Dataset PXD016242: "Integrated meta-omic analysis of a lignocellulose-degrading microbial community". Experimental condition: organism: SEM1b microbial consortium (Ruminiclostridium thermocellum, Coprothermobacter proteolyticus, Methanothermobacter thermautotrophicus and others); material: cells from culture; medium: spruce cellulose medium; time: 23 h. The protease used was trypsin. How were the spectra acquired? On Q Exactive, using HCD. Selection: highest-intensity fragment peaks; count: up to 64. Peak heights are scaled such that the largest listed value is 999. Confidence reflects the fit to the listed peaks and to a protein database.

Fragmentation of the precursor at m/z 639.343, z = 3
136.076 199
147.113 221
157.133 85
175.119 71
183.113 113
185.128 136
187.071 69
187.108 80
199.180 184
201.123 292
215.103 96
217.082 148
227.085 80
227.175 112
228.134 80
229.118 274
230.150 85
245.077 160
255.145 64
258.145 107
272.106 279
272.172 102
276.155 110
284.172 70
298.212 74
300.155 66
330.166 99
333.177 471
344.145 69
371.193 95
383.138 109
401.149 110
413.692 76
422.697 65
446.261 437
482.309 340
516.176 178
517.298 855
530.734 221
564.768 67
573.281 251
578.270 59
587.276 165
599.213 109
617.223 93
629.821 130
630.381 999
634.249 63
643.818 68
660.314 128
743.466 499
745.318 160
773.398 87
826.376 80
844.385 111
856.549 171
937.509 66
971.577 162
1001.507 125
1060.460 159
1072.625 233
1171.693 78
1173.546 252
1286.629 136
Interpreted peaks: 147.113 y_1, 276.155 y_2, 333.177 y_3, 446.261 y_4, 517.298 y_5, 630.381 y_6, 743.466 y_7, 856.549 y_8, 971.577 y_9, 1072.625 y_10, 1171.693 y_11, 272.106 b_2, 401.149 b_3, 516.176 b_4, 617.223 b_5, 745.318 b_6, 844.385 b_7, 422.697 b_7^2, 1060.460 b_9, 530.734 b_9^2, 1173.546 b_10, 587.276 b_10^2, 1286.629 b_11, 643.818 b_11^2, 258.145 y_2-18, 383.138 b_3-18, 599.213 b_5-18, 826.376 b_7-18, 413.692 b_7-18^2, 578.270 b_10-18^2, 157.133 internal IA-28, 183.113 internal VT-18, 185.128 internal IA, 187.071 internal GE, 199.180 internal LL-28, 201.123 internal VT, 217.082 internal DT, 227.175 internal LL, 229.118 internal DL, 230.150 internal TK, 245.077 internal ED, 298.212 internal LIA, 300.155 internal LGE, 330.166 internal TDL, 371.193 internal ALGE
Ranked matches:
1) C(pyrocam)KEDTKVTDLLIALGEK (75%)
2) something else (25%)
Observed mass: 1915.007 Da